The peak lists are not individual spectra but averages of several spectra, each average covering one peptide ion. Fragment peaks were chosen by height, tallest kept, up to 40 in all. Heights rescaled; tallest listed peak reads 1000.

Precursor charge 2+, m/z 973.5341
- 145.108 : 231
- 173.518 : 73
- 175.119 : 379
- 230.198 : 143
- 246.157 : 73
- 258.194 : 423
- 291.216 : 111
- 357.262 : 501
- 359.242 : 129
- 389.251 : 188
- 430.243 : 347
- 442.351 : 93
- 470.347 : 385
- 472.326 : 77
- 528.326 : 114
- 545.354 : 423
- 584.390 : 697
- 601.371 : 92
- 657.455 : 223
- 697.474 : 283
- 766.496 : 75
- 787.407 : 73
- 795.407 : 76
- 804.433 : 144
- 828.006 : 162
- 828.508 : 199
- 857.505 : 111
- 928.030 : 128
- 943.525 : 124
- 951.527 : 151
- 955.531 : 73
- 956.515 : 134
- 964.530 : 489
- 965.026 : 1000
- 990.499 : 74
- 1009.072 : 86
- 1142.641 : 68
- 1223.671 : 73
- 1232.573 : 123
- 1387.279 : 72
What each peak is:
- y1 +R, 175.119
- y3 +LT, 389.251
- y4 +R, 545.354
- y7 +SGD, 804.433
- y9 +GE, 990.499
- y14++, 795.407
- b1 +(+144.10)-L, 258.194
- b2 +V, 357.262
- b3 +L, 470.347
- b4 +N, 584.390
- b5 +I, 697.474
- b6 +C(+57.02), 857.505
- b9 +VGE, 1142.641
- y4-NH3, 528.326
- y7-NH3, 787.407
- y11-NH3, 1232.573
- a1, 230.198
- a3, 442.351
- precursor-H2O++, 964.530
- precursor-NH3++, 965.026
- tag ion, 145.108
Proposed sequence: (+144.10)-LVLNIC(+57.02)VGESGDRLTR
Estimated confidence: very high
Alternative assignments: -
Chemical formula: C79[13C]3H144N25[15N]O26S | Calculated mass: 1945.0537 Da

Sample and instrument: The sample under study is from Plasmodium falciparum. Fragmentation mode: HCD.